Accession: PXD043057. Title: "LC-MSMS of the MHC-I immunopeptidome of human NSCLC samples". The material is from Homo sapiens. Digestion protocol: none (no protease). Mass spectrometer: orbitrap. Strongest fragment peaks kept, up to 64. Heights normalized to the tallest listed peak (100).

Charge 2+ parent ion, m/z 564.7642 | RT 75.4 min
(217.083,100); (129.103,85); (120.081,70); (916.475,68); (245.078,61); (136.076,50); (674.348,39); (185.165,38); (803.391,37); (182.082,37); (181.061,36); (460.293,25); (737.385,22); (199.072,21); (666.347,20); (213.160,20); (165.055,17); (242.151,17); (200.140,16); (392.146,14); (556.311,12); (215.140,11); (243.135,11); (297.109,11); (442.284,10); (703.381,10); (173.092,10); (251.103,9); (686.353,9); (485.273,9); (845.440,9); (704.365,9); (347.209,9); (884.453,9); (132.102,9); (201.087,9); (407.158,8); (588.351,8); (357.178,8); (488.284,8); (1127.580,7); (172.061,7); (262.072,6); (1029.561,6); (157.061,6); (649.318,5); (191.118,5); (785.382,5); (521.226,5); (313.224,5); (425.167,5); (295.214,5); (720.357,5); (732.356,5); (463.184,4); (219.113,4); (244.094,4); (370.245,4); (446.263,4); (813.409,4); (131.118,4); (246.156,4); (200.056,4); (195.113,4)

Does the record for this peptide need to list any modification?
No modification to report.

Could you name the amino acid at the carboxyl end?
Residue: tyrosine (Y).

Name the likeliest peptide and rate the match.
DEFAKLQDY (0.99)

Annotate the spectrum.
y_1 +Y	182.082
y_2 +D	297.109
y_3 +Q	425.167
y_5 +KL	666.347
y_6 +A	737.385
y_7 +F	884.453
b_2 +DE	245.078
b_3 +F	392.146
b_4 +A	463.184
b_6 +KL	704.365
y_3-H2O	407.158
y_4-NH3	521.226
y_5-NH3	649.318
y_6-NH3	720.357
b_6-H2O	686.353
a_2	217.083
internal FA-CO	191.118
internal AK	200.140
internal FA	219.113
internal LQ	242.151
internal QD	244.094
internal AKL	313.224
internal FAK	347.209
internal LQD	357.178
internal KLQ	370.245
internal FAKL	460.293
internal KLQD	485.273
Imm-F	120.081
Imm-Y	136.076

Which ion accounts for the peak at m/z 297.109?
m/z 297.109 corresponds to y_2, i.e. the last 2 residues (DY), charge 1+.